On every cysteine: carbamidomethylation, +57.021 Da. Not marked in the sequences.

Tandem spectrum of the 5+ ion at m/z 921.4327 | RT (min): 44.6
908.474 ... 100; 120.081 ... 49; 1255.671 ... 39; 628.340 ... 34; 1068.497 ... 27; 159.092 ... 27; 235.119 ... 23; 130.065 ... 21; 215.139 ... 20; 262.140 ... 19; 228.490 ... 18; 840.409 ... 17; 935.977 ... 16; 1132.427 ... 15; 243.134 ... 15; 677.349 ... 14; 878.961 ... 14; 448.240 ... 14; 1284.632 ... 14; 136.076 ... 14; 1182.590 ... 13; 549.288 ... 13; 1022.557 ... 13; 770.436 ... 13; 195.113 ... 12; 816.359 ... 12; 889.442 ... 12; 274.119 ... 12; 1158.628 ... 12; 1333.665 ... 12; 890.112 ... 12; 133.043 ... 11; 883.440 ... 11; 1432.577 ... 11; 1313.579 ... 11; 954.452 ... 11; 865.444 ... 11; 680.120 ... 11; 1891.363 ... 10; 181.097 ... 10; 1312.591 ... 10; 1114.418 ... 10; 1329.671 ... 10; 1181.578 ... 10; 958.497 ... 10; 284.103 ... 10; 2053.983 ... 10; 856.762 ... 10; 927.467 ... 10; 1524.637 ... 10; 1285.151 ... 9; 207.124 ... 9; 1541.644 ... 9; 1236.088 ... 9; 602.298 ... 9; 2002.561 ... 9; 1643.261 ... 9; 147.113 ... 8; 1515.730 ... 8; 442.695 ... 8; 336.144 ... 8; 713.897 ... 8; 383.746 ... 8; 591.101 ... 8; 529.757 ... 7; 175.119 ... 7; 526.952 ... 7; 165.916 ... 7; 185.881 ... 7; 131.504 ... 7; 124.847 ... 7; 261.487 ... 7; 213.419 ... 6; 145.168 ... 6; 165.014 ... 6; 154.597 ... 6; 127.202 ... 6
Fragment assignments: no assignments
Candidates, best first: no peptide assigned

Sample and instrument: Digestion was done with trypsin. The measurements were made on Q Exactive.